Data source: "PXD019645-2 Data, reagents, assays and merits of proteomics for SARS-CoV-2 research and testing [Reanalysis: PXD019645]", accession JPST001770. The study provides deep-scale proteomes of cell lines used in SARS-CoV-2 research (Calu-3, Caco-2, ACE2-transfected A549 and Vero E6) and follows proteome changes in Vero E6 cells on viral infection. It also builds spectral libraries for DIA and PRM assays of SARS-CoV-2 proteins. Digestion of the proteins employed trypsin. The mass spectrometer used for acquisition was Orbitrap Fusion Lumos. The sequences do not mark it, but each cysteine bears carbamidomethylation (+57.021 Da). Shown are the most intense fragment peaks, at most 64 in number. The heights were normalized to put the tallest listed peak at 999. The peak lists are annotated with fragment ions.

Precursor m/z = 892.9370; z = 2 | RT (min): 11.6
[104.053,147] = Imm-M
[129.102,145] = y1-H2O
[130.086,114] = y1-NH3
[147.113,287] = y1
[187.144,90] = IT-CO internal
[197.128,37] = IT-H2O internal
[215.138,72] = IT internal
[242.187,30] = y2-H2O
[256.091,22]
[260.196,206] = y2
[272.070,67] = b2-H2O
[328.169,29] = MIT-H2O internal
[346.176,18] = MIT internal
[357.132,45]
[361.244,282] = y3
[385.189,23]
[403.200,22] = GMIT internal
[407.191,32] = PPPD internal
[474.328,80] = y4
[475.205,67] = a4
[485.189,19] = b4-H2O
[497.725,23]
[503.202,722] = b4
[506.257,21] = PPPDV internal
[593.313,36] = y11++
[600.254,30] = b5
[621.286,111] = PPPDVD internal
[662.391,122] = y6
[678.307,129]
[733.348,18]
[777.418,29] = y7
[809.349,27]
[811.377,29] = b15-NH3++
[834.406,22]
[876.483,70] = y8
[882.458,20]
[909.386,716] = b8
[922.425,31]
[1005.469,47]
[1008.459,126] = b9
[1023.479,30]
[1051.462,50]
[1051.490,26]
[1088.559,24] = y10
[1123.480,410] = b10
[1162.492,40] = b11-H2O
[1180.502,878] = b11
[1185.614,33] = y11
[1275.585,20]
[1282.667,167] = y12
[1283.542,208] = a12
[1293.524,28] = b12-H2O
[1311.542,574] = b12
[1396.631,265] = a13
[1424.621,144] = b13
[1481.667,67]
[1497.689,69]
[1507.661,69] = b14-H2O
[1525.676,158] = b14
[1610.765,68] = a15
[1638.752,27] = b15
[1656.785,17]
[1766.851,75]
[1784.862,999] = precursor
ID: [Acetyl]-SCGRPPPDVDGMITLK [99%]
Elemental formula: C75H125N21O25S2 | Precursor mass error: -0.1 ppm | Observed mass: 1783.859 Da